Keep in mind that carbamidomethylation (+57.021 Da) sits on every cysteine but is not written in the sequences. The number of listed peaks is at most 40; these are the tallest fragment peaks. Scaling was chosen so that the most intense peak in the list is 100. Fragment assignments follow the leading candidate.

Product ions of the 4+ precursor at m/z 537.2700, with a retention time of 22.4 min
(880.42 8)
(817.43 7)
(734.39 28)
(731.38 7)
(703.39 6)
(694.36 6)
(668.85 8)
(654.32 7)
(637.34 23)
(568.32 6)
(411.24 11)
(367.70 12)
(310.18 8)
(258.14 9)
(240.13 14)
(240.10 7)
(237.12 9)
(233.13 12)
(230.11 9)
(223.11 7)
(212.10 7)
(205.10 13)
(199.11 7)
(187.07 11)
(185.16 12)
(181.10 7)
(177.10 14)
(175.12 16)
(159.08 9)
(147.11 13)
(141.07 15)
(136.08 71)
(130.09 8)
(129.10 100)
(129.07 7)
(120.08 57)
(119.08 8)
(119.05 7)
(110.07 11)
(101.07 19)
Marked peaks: y1+ (175.12) | y3+ (411.24) | y5+ (637.34) | y6+ (734.39) | y6++ (367.70) | b6+ (694.36) | y7-CH4SO+ (817.43) | Imm-Q (101.07) | Imm-H (110.07) | Imm-F (120.08)
Best match: KFGFVDAQKEDM[Oxidation]PPEHVR
Est. probability: 90%
Close rivals: none in contention
Mods: oxidation on M12; Formula: C95H144N26O29S; Error: +9.1 ppm; Protein: Pre-mRNA-processing-splicing factor 8 (PRPF8, Q6P2Q9); Protein positions: 50-67; Species: Homo sapiens; Measured neutral mass: 2145.051 Da; Residues whose order the peaks leave open: K1-D6, A7-M12, P14-E15, H16-V17

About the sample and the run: organism=Homo sapiens. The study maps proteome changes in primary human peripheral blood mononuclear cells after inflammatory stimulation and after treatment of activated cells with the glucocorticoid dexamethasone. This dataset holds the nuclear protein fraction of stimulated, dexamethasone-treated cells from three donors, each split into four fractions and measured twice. Experimental condition: material: peripheral blood mononuclear cells; treatment: inflammatory stimulation plus dexamethasone; extract: nuclear proteins; method: Q Exactive LC-MS/MS. Peptides were generated by digestion with trypsin. Acquired with HCD fragmentation.